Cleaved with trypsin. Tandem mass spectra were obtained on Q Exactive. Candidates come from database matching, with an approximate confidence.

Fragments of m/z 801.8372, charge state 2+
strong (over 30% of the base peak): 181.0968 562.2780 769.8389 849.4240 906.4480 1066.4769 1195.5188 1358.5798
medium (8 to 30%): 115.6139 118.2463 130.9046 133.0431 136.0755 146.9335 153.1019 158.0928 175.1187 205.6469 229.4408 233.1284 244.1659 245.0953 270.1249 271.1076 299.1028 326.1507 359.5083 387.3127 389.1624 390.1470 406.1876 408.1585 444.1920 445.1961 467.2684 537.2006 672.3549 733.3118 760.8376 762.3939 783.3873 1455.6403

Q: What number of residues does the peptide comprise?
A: Its length is 14 residues.

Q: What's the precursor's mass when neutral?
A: First m/z − 1.00728, then × 2: 1601.660 Da.

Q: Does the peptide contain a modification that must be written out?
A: Yes. Modification entry: oxidation on M1, carbamidomethylation on C5 and carbamidomethylation on C12.

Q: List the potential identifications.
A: M[Oxidation]PYEC[Carbamidomethyl]GSSLGVC[Carbamidomethyl]AR
Confidence: 0.99

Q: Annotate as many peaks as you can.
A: 133.04 [Imm-C(cam)], 136.08 [Imm-Y], 158.09 [y1-17], 175.12 [y1], 181.10 [b2-64], 245.10 [b2], 389.16 [y3-17], 390.15 [b3-18], 406.19 [y3], 408.16 [b3], 537.20 [b4], 562.28 [y5], 762.39 [y7], 769.84 [p-64^2+], 849.42 [y8], 906.45 [y9], 1066.48 [y10], 1195.52 [y11], 1358.58 [y12], 1455.64 [y13]